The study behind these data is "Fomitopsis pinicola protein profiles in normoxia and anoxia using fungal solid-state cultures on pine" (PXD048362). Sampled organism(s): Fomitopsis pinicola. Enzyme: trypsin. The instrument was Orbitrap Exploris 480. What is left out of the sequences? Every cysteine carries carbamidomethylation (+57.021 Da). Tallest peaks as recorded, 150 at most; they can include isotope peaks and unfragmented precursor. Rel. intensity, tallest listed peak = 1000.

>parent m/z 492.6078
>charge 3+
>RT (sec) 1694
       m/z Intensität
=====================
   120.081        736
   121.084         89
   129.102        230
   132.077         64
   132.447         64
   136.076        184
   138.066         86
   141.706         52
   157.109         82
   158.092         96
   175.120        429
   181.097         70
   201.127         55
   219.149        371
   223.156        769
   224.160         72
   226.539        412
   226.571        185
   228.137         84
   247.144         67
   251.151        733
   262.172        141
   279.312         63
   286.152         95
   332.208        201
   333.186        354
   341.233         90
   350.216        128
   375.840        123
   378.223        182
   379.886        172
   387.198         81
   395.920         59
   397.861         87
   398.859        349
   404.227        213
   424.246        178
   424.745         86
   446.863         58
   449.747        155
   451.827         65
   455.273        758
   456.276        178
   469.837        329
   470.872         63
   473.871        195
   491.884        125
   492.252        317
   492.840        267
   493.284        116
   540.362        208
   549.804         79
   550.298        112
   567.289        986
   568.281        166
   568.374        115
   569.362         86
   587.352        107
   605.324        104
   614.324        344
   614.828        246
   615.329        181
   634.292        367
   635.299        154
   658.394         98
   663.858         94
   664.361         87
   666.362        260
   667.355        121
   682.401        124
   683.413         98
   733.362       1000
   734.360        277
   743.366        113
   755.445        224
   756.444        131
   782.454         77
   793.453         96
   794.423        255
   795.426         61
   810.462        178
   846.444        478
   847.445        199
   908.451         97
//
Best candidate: RLANINQVYTQR
Conf.: very strong, 99%
Also possible: n/a
Elemental formula: C63H106N22O19
Calculated monoisotopic mass: 1474.8005 Da
Error: +0.8 ppm
Backbone bonds with an ion: 8 of 11
Measured neutral mass: 1474.802 Da
Residues whose order the peaks leave open: R1-A3, T10-Q11
Fragment assignments: 567.289 is y4; 455.273 is b4; 175.120 is y1; 333.186 is b6-NH3++; 666.362 is y5; 794.423 is y6; 404.227 is y3; 136.076 is Imm-Y; 810.462 is b7; 456.276 is b4 iso1; 682.401 is b6; 908.451 is y7; 158.092 is y1-NH3; 286.152 is y2-NH3; 341.233 is b3; 228.137 is b4++; 157.109 is y1-H2O; 387.198 is y3-NH3; 795.426 is y6 iso1